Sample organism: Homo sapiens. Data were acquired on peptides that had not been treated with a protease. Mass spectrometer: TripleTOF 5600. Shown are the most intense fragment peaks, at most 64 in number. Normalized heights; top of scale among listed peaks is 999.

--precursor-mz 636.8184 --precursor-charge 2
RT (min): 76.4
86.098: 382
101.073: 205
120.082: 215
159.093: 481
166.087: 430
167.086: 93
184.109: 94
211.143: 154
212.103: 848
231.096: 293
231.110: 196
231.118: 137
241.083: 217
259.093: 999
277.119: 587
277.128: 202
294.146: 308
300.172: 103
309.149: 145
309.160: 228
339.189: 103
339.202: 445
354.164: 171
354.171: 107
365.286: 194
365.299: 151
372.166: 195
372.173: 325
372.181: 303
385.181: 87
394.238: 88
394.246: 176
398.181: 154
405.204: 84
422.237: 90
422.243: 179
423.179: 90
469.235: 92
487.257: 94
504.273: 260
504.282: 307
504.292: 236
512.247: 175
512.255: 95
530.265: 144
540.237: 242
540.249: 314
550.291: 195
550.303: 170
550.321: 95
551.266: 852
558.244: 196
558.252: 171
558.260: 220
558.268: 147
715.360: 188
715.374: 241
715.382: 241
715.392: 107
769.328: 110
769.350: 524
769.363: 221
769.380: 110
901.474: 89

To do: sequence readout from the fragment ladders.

Since the precursor at m/z 636.8184 has charge 2+, its neutral mass is 1271.622 Da.

Beginning at water plus a proton (19.018), read the y ions from the C-terminus:
y1 166.087: +147.069 = F
y2 294.146: +128.059 = Q
y4 504.282: +210.136 = maybe L/I + P; order not shown
y6 715.374: +211.092 = maybe N + P; order not shown
MH+ minus the last y ion: 557.26 = a stretch that the mass alone does not identify

b ions in order from the N-terminus, measured from a proton (1.007):
b2 259.093: +258.086 = a gap consistent with E + E
b3 372.173: +113.080 = L/I
b4 558.252: +186.079 = W
b6 769.350: +211.098 = maybe N + P; order not shown

Putting the steps together: [258.086]LW[211.098][210.136]QF. This is not a full sequence. L = Leu or Ile.

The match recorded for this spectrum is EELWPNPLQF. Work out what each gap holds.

258.086 Da is EE, whose residues add up to 258.085.
211.098 Da is PN, whose residues add up to 211.096.
210.136 Da is PL, whose residues add up to 210.137.
Total: 1271.619 Da calculated, 1271.622 Da from the precursor.

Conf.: 0.99
Peak assignments: imm(L/I) 86.098, imm(Q) 101.073, imm(F) 120.082, imm(W) 159.093, y1 166.087, int PN-CO 184.109, int PL 211.143, int PN 212.103, a2 231.096, b2-H2O 241.083, b2 259.093, y2-NH3 277.119, y2 294.146, int LW 300.172, int PNP 309.160, int PLQ 339.202, b3-H2O 354.164, b3 372.173, int WPN 398.181, int PNPL 422.243, y4-NH3 487.257, y4 504.282, a4 530.265, b4-H2O 540.249, int PNPLQ 550.303, b4 558.252, y6 715.374, b6 769.350, y7 901.474